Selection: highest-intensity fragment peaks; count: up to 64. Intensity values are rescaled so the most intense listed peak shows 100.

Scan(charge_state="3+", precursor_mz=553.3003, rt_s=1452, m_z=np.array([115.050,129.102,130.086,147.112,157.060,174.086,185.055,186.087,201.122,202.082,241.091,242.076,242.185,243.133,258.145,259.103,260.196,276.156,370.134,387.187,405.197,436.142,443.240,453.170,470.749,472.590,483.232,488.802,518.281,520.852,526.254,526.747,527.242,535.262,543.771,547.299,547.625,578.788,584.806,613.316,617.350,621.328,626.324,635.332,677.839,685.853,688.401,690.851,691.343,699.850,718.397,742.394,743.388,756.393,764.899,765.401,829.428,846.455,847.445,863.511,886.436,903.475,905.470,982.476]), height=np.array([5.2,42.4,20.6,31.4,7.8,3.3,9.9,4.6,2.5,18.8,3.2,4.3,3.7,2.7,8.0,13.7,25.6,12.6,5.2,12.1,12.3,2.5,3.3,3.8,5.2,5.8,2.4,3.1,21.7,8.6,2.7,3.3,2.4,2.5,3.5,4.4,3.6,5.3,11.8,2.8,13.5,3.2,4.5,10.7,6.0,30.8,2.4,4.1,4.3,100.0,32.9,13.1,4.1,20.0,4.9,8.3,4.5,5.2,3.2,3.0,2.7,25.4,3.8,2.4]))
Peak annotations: 147.11 is y1 +K; 260.20 is y2 +L; 718.40 is y6; 847.45 is y7 +E; 472.59 is y11+++; 243.13 is b2 +IE; 470.75 is b7++; 584.81 is b9++ +VE; 635.33 is b10++ +T; 699.85 is b11++ +E; 756.39 is b12++ +L; 129.10 is y1-H2O; 130.09 is y1-NH3; 242.19 is y2-H2O; 829.43 is y7-H2O; 543.77 is y9-NH3++; 621.33 is y10-H2O++; 626.32 is b10-H2O++; 690.85 is b11-H2O++; 691.34 is b11-NH3++; 547.30 is parent-H2O+++; 547.63 is parent-NH3+++
Peptide call: IERRQQEVETELK (very strong)
Modified residues: none | Mass error: -0.3 ppm | From protein: U1 small nuclear ribonucleoprotein 70 kDa (Snrnp70, Q62376) | Species: Mus musculus | Stretches of unproven order: I1-E2, R3-Q6, V8-E9
Probable co-eluting peptide: SNGQTVIEEK, 2+, precursor 552.78. Ions: 202.08 is b2; 259.10 is b3; 276.16 is y2; 405.20 is y3; 518.28 is y4; 617.35 is y5; 846.46 is y7; 903.48 is y8

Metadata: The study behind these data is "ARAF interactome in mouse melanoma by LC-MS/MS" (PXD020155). Sampled organism(s): Mus musculus. Experimental condition: strain: NRAS-mutated mouse melanoma cells; material: cultured melanoma cells; medium: HAM F-12 with 10% fetal bovine serum; extract: anti-ARAF immunoprecipitation, on-bead tryptic digest. Proteolysis: trypsin. Instrument used: Q Exactive HF-X. Fragmentation used: HCD.